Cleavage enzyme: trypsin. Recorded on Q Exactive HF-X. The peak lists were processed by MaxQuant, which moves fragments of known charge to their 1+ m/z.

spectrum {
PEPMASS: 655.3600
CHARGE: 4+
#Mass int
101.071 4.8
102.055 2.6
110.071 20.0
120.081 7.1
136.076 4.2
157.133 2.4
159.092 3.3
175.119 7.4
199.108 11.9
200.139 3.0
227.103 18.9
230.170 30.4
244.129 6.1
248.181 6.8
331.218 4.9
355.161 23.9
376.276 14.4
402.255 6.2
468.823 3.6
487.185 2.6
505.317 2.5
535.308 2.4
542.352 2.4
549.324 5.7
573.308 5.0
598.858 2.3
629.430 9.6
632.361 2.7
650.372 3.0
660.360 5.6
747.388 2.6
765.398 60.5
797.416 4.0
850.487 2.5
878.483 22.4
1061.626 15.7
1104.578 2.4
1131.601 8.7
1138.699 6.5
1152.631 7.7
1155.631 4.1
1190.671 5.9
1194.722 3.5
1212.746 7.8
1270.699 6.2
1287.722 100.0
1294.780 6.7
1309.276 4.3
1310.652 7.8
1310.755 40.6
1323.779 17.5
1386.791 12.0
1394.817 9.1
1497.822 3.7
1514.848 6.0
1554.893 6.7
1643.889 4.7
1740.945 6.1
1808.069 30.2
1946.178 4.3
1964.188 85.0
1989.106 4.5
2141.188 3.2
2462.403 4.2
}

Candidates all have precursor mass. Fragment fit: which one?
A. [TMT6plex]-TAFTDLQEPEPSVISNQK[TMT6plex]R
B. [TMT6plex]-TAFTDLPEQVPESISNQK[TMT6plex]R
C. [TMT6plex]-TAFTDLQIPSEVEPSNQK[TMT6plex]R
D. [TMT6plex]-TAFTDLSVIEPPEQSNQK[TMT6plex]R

Choice B ([TMT6plex]-TAFTDLPEQVPESISNQK[TMT6plex]R). Counting the matched b and y ions gives 9 for A, 15 for B, 8 for C and 8 for D.

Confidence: 0.99
Annotation: 1287.722 (y9), 765.398 (b5), 230.170 (cleaved tag), 355.161 (int(PEQ)), 878.483 (b6), 1061.626 (y7), 1386.791 (y10), 175.119 (y1), 120.081 (Imm-F), 1270.699 (y9-NH3), 402.255 (b2), 1740.945 (y13), 1514.848 (y11), 1190.671 (y8), 549.324 (b3), 331.218 (b1), 101.071 (Imm-Q), 1643.889 (y12), 1497.822 (y11-NH3), 650.372 (b4), 632.361 (b4-H2O), 747.388 (b5-H2O), 102.055 (Imm-E), 850.487 (a6), 1104.578 (b8)